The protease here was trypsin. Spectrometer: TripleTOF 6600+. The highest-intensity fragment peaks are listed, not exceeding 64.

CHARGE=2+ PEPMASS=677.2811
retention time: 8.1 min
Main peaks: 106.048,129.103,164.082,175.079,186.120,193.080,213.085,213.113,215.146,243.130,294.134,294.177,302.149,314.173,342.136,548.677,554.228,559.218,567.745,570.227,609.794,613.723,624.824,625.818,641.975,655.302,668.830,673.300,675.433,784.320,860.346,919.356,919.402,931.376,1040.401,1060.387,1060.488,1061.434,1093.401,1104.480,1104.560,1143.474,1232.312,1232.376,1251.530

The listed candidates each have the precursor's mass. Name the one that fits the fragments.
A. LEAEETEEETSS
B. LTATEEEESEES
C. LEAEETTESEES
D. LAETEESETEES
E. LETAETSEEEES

LEAEETEEETSS, choice A.

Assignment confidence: 0.99
Peak assignments:
106.048,y1
193.080,y2
243.130,b2
294.134,y3
314.173,b3
655.302,b6-H2O
673.300,b6
784.320,b7-H2O
931.376,b8
1040.401,y9
1093.401,y10-H2O
1143.474,b10-H2O